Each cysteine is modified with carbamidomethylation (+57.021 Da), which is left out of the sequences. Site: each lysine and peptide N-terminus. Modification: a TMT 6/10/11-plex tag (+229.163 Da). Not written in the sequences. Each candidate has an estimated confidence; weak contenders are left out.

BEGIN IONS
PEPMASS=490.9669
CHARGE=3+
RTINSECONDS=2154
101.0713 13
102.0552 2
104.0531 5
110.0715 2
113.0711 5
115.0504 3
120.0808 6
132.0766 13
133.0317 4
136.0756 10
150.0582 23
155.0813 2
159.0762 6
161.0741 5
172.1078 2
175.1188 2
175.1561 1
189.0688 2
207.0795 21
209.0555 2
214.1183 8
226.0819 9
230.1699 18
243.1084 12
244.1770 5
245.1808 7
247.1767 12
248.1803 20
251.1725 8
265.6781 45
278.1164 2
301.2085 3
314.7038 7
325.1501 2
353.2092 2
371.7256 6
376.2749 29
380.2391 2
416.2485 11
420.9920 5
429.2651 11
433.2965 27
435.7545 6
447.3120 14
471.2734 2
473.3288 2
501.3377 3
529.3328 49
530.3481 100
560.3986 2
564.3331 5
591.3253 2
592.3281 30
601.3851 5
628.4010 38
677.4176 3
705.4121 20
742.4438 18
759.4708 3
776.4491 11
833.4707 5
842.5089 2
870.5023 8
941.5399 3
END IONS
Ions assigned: Q immonium 101.0713, int. PG 155.0813, int. VN 214.1183, tag ion 230.1699, int. NQ 243.1084, y3^2+ 265.6781, y1 376.2749, b1 416.2485, y2 433.2965, a2 501.3377, b2 529.3328, y3 530.3481, y4 601.3851, b3 628.4010, b4 742.4438, a5 842.5089, b5 870.5023, b6 941.5399
Candidates: {"WIVNQAPGK": 0.99}
Mass error: +1.9 ppm | Intensity explained: 55% | Bonds covered: 8 of 8 | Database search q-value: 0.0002 | From protein: 4-hydroxy-tetrahydrodipicolinate reductase (dapB, A0ABX6NEU1) | Precursor neutral mass: 1469.879 Da

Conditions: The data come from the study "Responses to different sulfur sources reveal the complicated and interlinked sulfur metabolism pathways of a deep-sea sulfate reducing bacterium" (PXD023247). Sample from Oceanidesulfovibrio marinus. Conditions of this sample: run type: fraction series; strain: CS1; material: cells. For digestion, trypsin was used. These are HCD spectra acquired on Q Exactive Plus.